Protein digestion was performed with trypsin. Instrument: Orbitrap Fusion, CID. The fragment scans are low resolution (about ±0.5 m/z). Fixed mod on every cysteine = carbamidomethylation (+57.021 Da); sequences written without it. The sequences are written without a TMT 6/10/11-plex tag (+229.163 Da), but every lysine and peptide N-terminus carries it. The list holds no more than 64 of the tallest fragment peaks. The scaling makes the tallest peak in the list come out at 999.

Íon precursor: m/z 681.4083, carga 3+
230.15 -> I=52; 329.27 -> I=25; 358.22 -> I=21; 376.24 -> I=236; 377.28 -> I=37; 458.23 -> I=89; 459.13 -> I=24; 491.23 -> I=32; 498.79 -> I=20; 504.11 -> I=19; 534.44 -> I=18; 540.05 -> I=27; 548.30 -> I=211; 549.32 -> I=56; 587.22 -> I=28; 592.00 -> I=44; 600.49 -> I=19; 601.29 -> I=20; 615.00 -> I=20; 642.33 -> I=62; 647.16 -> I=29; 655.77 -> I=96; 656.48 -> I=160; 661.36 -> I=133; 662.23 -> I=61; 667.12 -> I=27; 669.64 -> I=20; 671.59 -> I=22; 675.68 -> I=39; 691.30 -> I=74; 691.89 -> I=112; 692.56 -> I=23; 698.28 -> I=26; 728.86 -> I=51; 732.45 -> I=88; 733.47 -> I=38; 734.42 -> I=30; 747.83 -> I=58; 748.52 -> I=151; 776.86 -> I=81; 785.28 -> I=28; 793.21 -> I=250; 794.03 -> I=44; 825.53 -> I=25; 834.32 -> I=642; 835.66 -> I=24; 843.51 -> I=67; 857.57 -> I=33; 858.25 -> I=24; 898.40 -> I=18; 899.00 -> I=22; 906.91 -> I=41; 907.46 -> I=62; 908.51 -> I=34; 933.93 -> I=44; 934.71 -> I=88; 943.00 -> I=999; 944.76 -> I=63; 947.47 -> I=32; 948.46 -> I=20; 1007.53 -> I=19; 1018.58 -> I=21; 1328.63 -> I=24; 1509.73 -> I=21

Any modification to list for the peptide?
No modification to report.

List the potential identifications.
1. VETRPIVASQAIGDK (prob. 0.99)

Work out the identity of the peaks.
[(329.27, "b_1"), (376.24, "y_1"), (377.28, "y_1 isotope"), (458.23, "b_2"), (459.13, "b_2 isotope"), (491.23, "y_2"), (548.30, "y_3"), (549.32, "y_3 isotope"), (592.00, "b_9++"), (661.36, "y_4"), (662.23, "y_4 isotope"), (691.89, "b_11++"), (698.28, "b_4-NH3"), (732.45, "y_5"), (747.83, "b_12++"), (776.86, "b_13++"), (793.21, "y_13++"), (834.32, "b_14++"), (843.51, "y_6-NH3"), (857.57, "y_14++"), (907.46, "b_6-H2O"), (947.47, "y_7"), (948.46, "y_7 isotope"), (1018.58, "y_8")]

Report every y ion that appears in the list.
y1, y2, y3, y4, y5, y7, y8, y13 and y14.